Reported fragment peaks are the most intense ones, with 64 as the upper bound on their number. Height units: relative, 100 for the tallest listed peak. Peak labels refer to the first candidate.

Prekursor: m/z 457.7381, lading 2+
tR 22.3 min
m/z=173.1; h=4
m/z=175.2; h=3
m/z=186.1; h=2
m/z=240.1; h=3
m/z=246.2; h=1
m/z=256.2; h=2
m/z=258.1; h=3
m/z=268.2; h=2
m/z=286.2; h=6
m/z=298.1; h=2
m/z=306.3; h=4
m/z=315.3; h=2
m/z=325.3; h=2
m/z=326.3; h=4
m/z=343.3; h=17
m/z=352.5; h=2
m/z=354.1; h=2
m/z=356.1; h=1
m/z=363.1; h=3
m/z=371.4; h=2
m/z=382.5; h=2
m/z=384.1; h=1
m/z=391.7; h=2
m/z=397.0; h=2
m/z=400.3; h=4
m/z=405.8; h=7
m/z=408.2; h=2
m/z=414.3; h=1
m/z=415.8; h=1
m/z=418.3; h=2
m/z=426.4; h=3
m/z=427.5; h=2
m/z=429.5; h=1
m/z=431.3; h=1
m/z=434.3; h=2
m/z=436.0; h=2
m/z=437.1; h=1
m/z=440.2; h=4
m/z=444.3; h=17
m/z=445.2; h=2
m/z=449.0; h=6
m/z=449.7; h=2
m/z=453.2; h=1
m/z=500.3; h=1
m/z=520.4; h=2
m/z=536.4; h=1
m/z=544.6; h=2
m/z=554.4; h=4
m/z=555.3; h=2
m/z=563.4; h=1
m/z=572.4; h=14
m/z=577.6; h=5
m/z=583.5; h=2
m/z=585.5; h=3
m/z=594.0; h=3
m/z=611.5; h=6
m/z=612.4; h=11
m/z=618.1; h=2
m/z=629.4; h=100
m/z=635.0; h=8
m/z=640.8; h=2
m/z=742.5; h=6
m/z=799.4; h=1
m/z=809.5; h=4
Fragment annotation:
m/z 173.1: b2
m/z 175.2: y1
m/z 258.1: a3
m/z 286.2: b3
m/z 326.3: y3-17
m/z 343.3: y3
m/z 400.3: y8^2
m/z 426.4: y4-18
m/z 444.3: y4
m/z 445.2: y4 13C
m/z 572.4: y5
m/z 612.4: y6-17
m/z 629.4: y6
m/z 742.5: y7
Proposed sequence: DGLGQTPAR
P(correct): 99%
Modifications: none
Mass error: -0.1 ppm
Explained intensity: 61%
Bonds covered: 7 of 8
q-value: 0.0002
Measured neutral mass: 913.462 Da
Order not fixed by the main ion series: P7-A8

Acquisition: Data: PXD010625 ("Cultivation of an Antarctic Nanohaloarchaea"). The sample: run type: fraction series; organism: Candidatus Nanohaloarchaeum antarcticus with Halorubrum lacusprofundi (enrichment co-culture); material: cells (whole cell protein extract); extract: SDS-PAGE gel slice, in-gel trypsin digest; fraction: gel slice 52-95 kDa. Digestion enzyme: trypsin. Which instrument? Orbitrap Fusion Lumos. Fragment masses are of low resolution, good to about 0.5 m/z.